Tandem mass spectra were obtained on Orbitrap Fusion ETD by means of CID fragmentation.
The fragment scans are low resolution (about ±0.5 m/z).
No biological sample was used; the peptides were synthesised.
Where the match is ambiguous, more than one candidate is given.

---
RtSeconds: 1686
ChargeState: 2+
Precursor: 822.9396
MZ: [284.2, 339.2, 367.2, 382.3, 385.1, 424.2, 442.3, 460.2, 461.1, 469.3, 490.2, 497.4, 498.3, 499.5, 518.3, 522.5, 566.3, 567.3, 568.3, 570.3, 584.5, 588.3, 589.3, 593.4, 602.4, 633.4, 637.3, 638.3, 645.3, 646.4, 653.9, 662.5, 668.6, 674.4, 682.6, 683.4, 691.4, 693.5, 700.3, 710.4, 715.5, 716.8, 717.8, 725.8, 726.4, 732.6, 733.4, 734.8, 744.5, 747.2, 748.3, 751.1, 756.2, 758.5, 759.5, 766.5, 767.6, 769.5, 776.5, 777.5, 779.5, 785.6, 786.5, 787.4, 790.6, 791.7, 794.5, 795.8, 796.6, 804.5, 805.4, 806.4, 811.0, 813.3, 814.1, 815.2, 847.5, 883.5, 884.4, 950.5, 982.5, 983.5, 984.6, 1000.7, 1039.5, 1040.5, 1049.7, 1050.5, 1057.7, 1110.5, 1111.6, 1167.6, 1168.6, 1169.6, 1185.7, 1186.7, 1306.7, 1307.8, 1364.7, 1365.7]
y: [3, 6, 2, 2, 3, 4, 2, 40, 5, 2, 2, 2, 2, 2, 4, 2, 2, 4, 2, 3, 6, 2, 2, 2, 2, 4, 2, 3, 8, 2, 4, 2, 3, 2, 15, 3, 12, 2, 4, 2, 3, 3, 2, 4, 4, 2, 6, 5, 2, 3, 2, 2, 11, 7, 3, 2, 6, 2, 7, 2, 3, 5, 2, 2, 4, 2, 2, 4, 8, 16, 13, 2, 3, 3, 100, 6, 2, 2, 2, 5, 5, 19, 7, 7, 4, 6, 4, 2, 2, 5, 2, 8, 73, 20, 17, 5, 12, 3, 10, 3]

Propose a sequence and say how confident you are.
QPIPVASHAVGQPVSTG
Match probability: 0.99

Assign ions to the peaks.
b3 (339.2), y5 (460.2), y5 iso1 (461.1), b5-17 (518.3), y6-18 (570.3), b6-17 (589.3), y7 (645.3), y7 iso1 (646.4), b14-18(2+) (682.6), b14(2+) (691.4), prec-18(2+) (814.1), b9-18 (883.5), b9-17 (884.4), b10-18 (982.5), b10-17 (983.5), b10-17 iso1 (984.6), b10 (1000.7), b11-17 (1040.5), y12 (1110.5), y12 iso1 (1111.6), b12-18 (1167.6), b12-17 (1168.6), b12-17 iso1 (1169.6), b12 (1185.7), b12 iso1 (1186.7), y14 (1306.7), y14 iso1 (1307.8), b14-17 (1364.7), b14-17 iso1 (1365.7)

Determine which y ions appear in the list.
y5, y7, y12 and y14.